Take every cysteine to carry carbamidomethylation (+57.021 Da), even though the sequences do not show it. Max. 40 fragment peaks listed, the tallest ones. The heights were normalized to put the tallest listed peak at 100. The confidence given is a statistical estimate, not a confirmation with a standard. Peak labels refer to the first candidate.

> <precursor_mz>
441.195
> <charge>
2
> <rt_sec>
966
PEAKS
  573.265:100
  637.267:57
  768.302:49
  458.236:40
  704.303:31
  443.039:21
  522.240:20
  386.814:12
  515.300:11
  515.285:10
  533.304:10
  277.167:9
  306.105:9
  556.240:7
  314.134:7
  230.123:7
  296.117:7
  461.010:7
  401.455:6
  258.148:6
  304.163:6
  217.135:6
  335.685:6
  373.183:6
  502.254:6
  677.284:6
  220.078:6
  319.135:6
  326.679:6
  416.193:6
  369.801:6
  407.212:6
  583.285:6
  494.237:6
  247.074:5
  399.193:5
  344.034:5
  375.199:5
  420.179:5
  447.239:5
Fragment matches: 304.163 y2 | 375.199 y3 | 522.240 y4 | 637.267 y5 | 319.135 y5++ | 768.302 y6 | 458.236 y4-CH4SO | 573.265 y5-CH4SO | 704.303 y6-CH4SO | 217.135 a2
Proposed sequence: LMDM(ox)AER
Confidence: 0.99
Runners-up: -
Intensity explained: 59% | Backbone bonds with an ion: 5 of 6 | From protein: Acetyl-coenzyme A carboxylase carboxyl transferase subunit alpha (accA, B8H2N7) | Protein positions: 144-150 | Organism: Caulobacter vibrioides | Order not shown by the fragments: E6-R7

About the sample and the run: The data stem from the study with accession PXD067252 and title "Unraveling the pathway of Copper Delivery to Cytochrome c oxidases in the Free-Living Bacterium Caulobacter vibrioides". Sample source (organism): Caulobacter vibrioides NA1000. Sample conditions: strain: NA1000; material: whole cells. The protein sample was treated with trypsin for digestion. These spectra were measured on timsTOF Pro.